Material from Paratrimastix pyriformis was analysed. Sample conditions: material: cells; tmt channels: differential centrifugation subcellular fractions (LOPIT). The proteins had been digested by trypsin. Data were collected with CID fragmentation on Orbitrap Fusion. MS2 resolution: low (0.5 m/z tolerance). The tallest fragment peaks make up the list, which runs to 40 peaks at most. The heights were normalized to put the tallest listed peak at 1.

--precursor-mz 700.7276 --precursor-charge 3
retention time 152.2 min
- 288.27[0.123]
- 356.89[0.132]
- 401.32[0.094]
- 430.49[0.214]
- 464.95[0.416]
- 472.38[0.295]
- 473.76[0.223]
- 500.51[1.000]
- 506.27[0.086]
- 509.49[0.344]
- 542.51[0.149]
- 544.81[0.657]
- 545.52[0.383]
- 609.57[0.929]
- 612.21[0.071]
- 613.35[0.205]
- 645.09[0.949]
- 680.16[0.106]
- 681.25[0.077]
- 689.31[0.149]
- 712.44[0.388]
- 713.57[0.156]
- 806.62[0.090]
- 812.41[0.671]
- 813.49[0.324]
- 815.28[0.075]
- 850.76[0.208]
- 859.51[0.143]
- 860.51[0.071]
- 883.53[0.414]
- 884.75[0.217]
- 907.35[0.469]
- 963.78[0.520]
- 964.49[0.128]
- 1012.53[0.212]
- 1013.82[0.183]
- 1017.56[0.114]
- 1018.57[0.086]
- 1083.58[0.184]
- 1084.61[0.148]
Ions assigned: 288.27 -> y2; 401.32 -> y3; 472.38 -> y4; 812.41 -> y7; 883.53 -> y8; 1012.53 -> y9; 1083.58 -> y10; 542.51 -> y10++; 613.35 -> b5; 712.44 -> b6; 356.89 -> b6++; 859.51 -> b7; 473.76 -> b8++; 1017.56 -> b9; 509.49 -> b9++; 544.81 -> b10++; 609.57 -> b11++; 645.09 -> b12++; 850.76 -> b16++; 907.35 -> b17++; 963.78 -> b18++; 612.21 -> y12-H2O++; 500.51 -> b9-H2O++; 713.57 -> b6 iso1; 813.49 -> y7 iso1; 860.51 -> b7 iso1; 1018.57 -> b9 iso1; 1084.61 -> y10 iso1
Top candidate: (tmt)-AGLAAVFSAAEANPEALLR
Match confidence: confident, 99%
Formula: C91[13C]4H155N24[15N]O28
Calculated monoisotopic mass: 2099.1578 Da
Intensity explained: 81%
Backbone bonds with an ion: 12 of 18
Source protein: Narbonolide/10-deoxymethynolide synthase PikA1 (PAPYR_8948, A0ABQ8U9J5)
Protein positions: 2322-2340
Order not shown by the fragments: A1-A5, N13-E15